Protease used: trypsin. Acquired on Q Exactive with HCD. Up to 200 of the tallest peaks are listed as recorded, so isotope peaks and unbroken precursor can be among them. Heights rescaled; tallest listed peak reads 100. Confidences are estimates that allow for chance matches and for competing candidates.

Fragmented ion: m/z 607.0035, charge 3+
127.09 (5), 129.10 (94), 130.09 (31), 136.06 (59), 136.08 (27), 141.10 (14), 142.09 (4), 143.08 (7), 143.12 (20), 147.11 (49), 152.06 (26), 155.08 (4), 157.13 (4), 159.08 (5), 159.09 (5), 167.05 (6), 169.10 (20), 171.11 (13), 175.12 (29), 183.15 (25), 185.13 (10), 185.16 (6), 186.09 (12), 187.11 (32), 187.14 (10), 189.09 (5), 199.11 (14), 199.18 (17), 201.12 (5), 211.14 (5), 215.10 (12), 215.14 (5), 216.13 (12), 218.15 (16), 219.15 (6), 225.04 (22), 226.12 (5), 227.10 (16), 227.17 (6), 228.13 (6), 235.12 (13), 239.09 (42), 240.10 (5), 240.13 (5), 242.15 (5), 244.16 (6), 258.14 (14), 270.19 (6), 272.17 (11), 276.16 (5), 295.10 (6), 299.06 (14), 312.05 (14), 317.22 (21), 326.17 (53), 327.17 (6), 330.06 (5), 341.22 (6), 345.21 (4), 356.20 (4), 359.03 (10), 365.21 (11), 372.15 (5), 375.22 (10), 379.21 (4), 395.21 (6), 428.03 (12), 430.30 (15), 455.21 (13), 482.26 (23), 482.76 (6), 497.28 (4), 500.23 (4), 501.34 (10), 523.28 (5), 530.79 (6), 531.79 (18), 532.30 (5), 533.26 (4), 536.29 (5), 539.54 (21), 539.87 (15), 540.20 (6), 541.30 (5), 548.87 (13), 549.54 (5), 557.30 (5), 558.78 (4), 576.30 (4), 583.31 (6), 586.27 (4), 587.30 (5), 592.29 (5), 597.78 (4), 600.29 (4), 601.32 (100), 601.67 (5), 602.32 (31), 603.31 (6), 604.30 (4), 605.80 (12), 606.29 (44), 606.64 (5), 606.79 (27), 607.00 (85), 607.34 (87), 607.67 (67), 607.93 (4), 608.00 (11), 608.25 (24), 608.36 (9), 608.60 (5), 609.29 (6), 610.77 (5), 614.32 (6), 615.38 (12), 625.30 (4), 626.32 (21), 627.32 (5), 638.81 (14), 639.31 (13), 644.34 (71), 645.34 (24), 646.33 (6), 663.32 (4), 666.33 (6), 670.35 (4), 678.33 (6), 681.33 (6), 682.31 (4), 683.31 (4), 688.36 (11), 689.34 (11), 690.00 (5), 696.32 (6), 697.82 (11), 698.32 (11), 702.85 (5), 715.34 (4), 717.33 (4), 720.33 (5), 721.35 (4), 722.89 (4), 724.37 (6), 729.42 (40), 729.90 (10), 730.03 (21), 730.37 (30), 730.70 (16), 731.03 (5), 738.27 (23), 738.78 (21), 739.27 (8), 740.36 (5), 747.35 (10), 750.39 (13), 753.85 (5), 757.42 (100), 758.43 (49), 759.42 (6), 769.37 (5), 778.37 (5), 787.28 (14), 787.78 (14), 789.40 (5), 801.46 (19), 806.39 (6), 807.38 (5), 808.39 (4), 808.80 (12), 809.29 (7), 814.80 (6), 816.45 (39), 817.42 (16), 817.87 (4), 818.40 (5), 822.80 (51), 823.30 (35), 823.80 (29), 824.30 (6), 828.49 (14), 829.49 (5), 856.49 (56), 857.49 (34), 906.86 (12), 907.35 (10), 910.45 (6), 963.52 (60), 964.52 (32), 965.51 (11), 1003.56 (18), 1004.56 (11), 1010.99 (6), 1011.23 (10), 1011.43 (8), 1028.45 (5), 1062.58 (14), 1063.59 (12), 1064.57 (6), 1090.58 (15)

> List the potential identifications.
1. LREASSIVFSKPEVEK, 99%

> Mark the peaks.
| m/z | ion |
|---|---|
| 127.09 | b2-17^2 |
| 129.10 | y1-18 |
| 130.09 | y1-17 |
| 147.11 | y1 |
| 258.14 | y2-18 |
| 270.19 | b2 |
| 276.16 | y2 |
| 326.17 | PEV internal |
| 327.17 | PEV internal isotope |
| 356.20 | y6-18^2 |
| 365.21 | y6^2 |
| 375.22 | y3 |
| 379.21 | b7^2 |
| 455.21 | PEVE internal |
| 482.26 | y8^2 |
| 482.76 | y8^2 isotope |
| 523.28 | y9-17^2 |
| 531.79 | y9^2 |
| 532.30 | y9^2 isotope |
| 557.30 | b5 |
| 583.31 | y5-18 |
| 601.32 | y5 |
| 602.32 | y5 isotope |
| 607.00 | precursor^3 |
| 626.32 | b6-18 |
| 644.34 | b6 |
| 645.34 | b6 isotope |
| 722.89 | b13^2 |
| 729.42 | y6 |
| 757.42 | b7 |
| 758.43 | b7 isotope |
| 759.42 | b7 2nd isotope |
| 816.45 | y7 |
| 828.49 | a8 |
| 856.49 | b8 |
| 857.49 | b8 isotope |
| 963.52 | y8 |
| 964.52 | y8 isotope |
| 1003.56 | b9 |
| 1004.56 | b9 isotope |
| 1062.58 | y9 |
| 1063.59 | y9 isotope |
| 1090.58 | b10 |

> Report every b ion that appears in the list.
b2, b5, b6, b7, b8, b9, b10 and b13.

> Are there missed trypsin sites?
1: after R2.